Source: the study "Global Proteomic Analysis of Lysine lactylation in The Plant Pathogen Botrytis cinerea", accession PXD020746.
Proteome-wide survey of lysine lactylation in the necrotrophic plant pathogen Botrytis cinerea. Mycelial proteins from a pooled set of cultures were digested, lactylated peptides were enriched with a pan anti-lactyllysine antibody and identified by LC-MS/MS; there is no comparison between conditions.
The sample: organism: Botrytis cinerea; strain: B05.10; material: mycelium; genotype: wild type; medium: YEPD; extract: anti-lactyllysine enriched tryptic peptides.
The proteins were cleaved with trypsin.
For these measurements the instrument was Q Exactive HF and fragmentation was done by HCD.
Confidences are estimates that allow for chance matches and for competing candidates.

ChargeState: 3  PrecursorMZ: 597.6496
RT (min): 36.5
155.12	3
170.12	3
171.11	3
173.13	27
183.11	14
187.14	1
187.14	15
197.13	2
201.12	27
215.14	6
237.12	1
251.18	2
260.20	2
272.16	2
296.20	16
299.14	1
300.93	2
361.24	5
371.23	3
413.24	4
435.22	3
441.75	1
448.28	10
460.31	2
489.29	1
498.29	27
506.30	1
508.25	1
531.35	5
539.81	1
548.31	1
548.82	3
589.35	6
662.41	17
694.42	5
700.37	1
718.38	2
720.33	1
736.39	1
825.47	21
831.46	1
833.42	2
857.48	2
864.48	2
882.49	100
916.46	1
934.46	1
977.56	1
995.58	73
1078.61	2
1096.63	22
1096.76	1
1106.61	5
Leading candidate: IQHEPDLTYYAVK(hib)K
Confidence: less likely
Runners-up: IQHEPDLTYYAVKK(hib) (less likely)
The doubt is over which residue is modified.
Measured neutral mass: 1789.927 Da
Ions assigned, taking the likeliest candidate: 361.24 -> y2; 460.31 -> y3; 508.25 -> b4; 531.35 -> y4; 694.42 -> y5; 720.33 -> b6; 833.42 -> b7; 857.48 -> y6; 916.46 -> b8-H2O; 934.46 -> b8